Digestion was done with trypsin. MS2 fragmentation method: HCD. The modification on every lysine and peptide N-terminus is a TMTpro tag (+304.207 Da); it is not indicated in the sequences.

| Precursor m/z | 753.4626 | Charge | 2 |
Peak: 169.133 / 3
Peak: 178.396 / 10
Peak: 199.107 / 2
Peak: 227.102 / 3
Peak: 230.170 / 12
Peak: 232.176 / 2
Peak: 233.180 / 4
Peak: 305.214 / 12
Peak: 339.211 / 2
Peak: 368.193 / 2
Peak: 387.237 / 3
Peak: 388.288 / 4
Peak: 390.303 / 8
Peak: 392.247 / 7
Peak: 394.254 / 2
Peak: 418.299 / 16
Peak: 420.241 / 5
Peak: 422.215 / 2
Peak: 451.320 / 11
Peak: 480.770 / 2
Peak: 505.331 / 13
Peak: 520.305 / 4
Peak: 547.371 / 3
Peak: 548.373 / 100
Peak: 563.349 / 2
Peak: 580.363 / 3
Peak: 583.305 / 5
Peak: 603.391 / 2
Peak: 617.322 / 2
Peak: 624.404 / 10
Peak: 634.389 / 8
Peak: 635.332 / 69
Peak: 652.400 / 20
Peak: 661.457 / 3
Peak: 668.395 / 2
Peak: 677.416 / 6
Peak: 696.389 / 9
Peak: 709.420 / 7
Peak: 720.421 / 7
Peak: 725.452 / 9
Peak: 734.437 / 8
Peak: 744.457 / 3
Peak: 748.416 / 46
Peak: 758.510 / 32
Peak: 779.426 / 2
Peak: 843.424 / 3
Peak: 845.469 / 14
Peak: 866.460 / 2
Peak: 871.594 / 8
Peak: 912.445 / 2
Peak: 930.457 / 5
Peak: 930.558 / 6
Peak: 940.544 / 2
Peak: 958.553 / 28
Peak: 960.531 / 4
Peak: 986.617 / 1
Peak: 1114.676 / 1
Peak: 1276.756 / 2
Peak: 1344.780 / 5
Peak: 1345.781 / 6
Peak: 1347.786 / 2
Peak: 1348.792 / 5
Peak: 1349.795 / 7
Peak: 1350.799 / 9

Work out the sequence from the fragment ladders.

Converting the precursor at m/z 753.4626 (2+) to neutral mass gives 1504.911 Da.

y fragments, read from the C-terminus, starting with one water and one proton (19.018):
y1 451.320: +432.302 = K(+304.21)
y2 548.373: +97.053 = P
y3 661.457: +113.084 = L/I
y4 758.510: +97.053 = P
y5 871.594: +113.084 = L/I
y6 986.617: +115.023 = D
y7 1114.676: +128.059 = Q
From the last y ion to the intact peptide (MH+): 391.24 = S with the terminal +304.21

b ions in order from the N-terminus, measured from a proton (1.007):
b1 392.247: +391.240 = S with the terminal +304.21
b2 520.305: +128.058 = Q
b3 635.332: +115.027 = D
b4 748.416: +113.084 = L/I
b5 845.469: +97.053 = P
b6 958.553: +113.084 = L/I
MH+ - H2O - last b ion: 529.35 = a gap (could be K(+304.21) + P, in either order)

SQDIPIPK, calculated mass 1504.911 Da, is the peptide that was matched. Note that the steps do not separate L from I.

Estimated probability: 0.99
Fragment ions: 305.214 = intact tag; 392.247 = b1; 451.320 = y1; 520.305 = b2; 548.373 = y2; 617.322 = b3-H2O; 635.332 = b3; 661.457 = y3; 720.421 = a4; 744.457 = prec-H2O²⁺; 748.416 = b4; 758.510 = y4; 845.469 = b5; 871.594 = y5; 930.558 = a6; 940.544 = b6-H2O; 958.553 = b6; 986.617 = y6; 1114.676 = y7